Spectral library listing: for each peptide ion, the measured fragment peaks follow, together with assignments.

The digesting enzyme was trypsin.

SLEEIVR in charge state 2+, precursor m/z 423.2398
84.046	24 = imm E-H2O
86.097	287 = imm L/I
87.056	65
102.054	26 = imm E
115.087	11
116.070	24
128.105	58
129.067	13
130.096	18
142.096	33
158.092	34 = y1-NH3
167.078	15
173.127	925 = a2
175.117	267 = y1
185.164	53 = int. IV-CO
195.077	46
197.126	23
201.123	122 = b2
213.089	42
213.156	16 = int. IV
214.150	13
215.138	104 = int. LE-CO
231.098	107 = int. EE-CO
239.151	18
241.081	95 = int. EE-H2O
243.134	47 = int. LE
257.159	178 = y2-NH3
259.092	250 = int. EE
274.186	130 = y2
312.155	11 = b3-H2O
326.171	51
354.170	54 = int. LEE-H2O
370.246	36 = y3-NH3
372.178	80 = int. LEE
387.272	240 = y3
425.242	12
471.255	15
498.304	69 = y4-H2O
499.283	18 = y4-NH3
516.315	350 = y4
609.327	12
627.348	158 = y5-H2O
645.357	999 = y5
758.455	33
768.424	11
Confidence: 98%

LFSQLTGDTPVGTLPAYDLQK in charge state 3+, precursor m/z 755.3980
86.096	584 = imm L/I
101.070	170 = imm Q
110.065	146
120.079	365 = imm F
130.086	146 = y1-NH3
136.058	268
141.100	123
159.081	172
169.093	146
169.128	123
197.129	220
201.120	192
207.114	122
216.098	268
225.119	195
233.162	288 = a2
234.125	122
240.134	245
254.150	146 = int. PVG
257.164	196 = y2-H2O
258.132	172
261.160	122 = b2
270.112	122
272.173	196
274.094	122
311.170	122
312.152	123
332.159	122 = int. PAY
337.184	187
350.138	170 = int. AYD
353.234	140
357.139	146
388.253	170 = y3
391.171	122
401.181	105
417.722	122 = y7++
447.185	698 = int. PAYD
470.231	122
503.278	155 = y4
531.250	97
532.282	196
549.291	97
559.299	122
560.275	197 = int. PAYDL
571.328	122 = b5-H2O
666.348	220 = y5
688.346	146
701.382	97
723.372	73
737.383	146 = y6
738.373	73
751.351	83
834.446	999 = y7
835.468	73
838.430	73 = y16++
883.488	73
938.481	73
945.469	220 = b9-H2O
946.518	74
963.502	73 = b9
964.477	73
1035.459	73
1048.562	73 = y9
1105.611	86 = y10
Confidence: 99%